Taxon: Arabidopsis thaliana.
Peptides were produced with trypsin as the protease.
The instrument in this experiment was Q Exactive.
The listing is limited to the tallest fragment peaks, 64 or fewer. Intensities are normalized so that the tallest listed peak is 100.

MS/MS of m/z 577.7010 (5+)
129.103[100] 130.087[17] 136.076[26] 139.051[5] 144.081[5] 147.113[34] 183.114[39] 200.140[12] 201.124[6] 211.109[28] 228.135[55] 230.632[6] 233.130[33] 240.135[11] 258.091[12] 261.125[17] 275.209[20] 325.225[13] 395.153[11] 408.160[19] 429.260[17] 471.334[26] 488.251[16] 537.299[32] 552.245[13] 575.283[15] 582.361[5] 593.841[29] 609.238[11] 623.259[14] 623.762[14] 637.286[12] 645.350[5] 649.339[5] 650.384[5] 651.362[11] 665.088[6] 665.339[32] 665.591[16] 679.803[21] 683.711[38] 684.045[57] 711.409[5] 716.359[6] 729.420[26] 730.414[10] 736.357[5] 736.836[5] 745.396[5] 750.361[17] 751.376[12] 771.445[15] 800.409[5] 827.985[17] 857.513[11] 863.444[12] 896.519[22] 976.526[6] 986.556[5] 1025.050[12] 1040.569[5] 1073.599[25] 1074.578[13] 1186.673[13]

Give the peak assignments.
y1-H2O (129.103), y1-NH3 (130.087), Y immonium (136.076), y1 (147.113), int LS-H2O (183.114), a2 (200.140), int LS (201.124), b2-NH3 (211.109), b2 (228.135), int PY-CO (233.130), int PC(+57.02) (258.091), int PY (261.125), y2 (275.209), int PVK (325.225), int PC(+57.02)H (395.153), int PYM(+15.99) (408.160), y7^2 (429.260), y4 (471.334), b4 (488.251), y9^2 (537.299), y5-H2O (582.361), y10^2 (593.841), int PYM(+15.99)SN (609.238), y11^2 (650.384), y16^3 (651.362), y17^3 (683.711), y17^3 isotope (684.045), y6-H2O (711.409), y6 (729.420), int PC(+57.02)HIEL (750.361), y13^2 (771.445), y14^2 (827.985), y7 (857.513), y15^2 (896.519), y16^2 (976.526), y8 (986.556), y17^2 (1025.050), y9 (1073.599), y10 (1186.673)

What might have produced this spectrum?
INPYM(+15.99)SNPC(+57.02)HIELILSEKEEPVKK
Confidence: confident, 99%

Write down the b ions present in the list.
b2 and b4.

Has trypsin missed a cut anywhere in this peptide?
Cleavage was missed after K18 and K23, for a total of 2.

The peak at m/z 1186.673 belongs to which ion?
Identity of m/z 1186.673: y10 - the last 10 residues (LSEKEEPVKK), charge 1+.

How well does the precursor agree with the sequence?
The mass error is +6.1 ppm, as the calculated m/z is 577.6975.